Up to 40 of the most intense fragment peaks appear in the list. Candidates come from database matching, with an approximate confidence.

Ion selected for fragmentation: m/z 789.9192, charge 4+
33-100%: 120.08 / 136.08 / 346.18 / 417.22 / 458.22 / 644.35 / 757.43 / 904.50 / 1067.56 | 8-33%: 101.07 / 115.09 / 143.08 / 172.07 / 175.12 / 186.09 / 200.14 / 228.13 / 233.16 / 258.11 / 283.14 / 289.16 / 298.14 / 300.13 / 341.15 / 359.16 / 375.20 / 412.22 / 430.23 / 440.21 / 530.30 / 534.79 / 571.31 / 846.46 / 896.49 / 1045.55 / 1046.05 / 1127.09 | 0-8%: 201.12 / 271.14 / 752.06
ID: AADTVINGVARPIDIGQVNGQYFINIAGGGR [99%]
PTMs: none
Chemical formula: C138H222N42O43
Theoretical neutral mass: 3155.6476 Da
Precursor error: +0.0 ppm
Matched intensity: 94%
Cleavages seen: 16 of 30
Source protein: Diacylglycerol kinase (dagK, O31502)
Residues: 111-141
Taxon: Bacillus subtilis
Precursor neutral mass: 3155.648 Da
Stretches of unproven order: N7-R11, P12-Q17, V18-Q21
Peak assignments:
m/z 417.22: y5+
m/z 644.35: y7+
m/z 136.08: imm. Y
m/z 346.18: y4+
m/z 904.50: y9+
m/z 120.08: imm. F
m/z 757.43: y8+
m/z 1067.56: y10+
m/z 458.22: b5+
m/z 440.21: b5-H2O+
m/z 143.08: b2+
m/z 530.30: y6+
m/z 359.16: b4+
m/z 341.15: b4-H2O+
m/z 258.11: b3+
m/z 115.09: a2+
m/z 186.09: internal GQ
m/z 228.13: internal IN
m/z 430.23: a5+
m/z 534.79: b11++
m/z 200.14: internal IN-CO
m/z 1046.05: b21++ isotope
m/z 300.13: internal NGQ
m/z 571.31: b6+
m/z 1127.09: b22++
m/z 289.16: y3+
m/z 846.46: b17++
m/z 101.07: imm. Q
m/z 172.07: internal NG
m/z 375.20: internal FIN
m/z 175.12: y1+
m/z 1045.55: b21++
m/z 201.12: internal TV
m/z 271.14: internal NGV

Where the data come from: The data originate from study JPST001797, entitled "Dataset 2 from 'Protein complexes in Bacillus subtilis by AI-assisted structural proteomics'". Organism: Bacillus subtilis subsp. subtilis str. 168. Conditions of this sample: strain: 168; material: cell debris (insoluble fraction); treatment: in-cell crosslinking with DSSO; fraction: SCX 2, SEC 6. Cleavage enzyme: trypsin. For these measurements the instrument was Q Exactive HF.